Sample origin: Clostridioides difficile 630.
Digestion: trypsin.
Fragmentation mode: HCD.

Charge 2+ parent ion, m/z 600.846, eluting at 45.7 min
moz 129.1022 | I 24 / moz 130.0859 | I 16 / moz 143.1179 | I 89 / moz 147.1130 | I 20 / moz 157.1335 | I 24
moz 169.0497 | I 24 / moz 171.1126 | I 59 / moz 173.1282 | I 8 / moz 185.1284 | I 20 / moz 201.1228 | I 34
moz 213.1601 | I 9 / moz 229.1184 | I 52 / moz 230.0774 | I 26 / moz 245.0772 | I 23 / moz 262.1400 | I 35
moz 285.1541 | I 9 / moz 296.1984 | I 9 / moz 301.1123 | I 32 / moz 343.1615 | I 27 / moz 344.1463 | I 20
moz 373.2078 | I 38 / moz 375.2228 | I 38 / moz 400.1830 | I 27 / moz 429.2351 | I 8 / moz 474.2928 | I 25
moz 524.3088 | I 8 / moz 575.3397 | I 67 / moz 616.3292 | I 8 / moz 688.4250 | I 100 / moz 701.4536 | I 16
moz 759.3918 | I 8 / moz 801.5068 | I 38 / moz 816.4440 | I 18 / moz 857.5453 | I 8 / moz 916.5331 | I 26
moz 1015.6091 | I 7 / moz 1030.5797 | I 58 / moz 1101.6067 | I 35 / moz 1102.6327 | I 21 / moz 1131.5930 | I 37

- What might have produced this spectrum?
  * VANDIITVLDK (confidence 0.99)

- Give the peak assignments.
  147.1130 = y1 | 262.1400 = y2 | 375.2228 = y3 | 474.2928 = y4 | 575.3397 = y5 | 688.4250 = y6 | 801.5068 = y7 | 916.5331 = y8 | 1030.5797 = y9 | 1101.6067 = y10 | 171.1126 = b2 | 285.1541 = b3 | 400.1830 = b4 | 129.1022 = y1-H2O | 130.0859 = y1-NH3 | 143.1179 = a2 | 173.1282 = int. TV-CO | 201.1228 = int. TV | 213.1601 = int. VL | 230.0774 = int. ND | 301.1123 = int. AND | 343.1615 = int. NDI | 429.2351 = int. TVLD
Further peaks fit a co-eluting peptide: IDEVLVSDISIKDPEK (3+), giving 229.1184 = b2 | 373.2078 = y3 | 616.3292 = y5 | 816.4440 = y7 | 1131.5930 = y10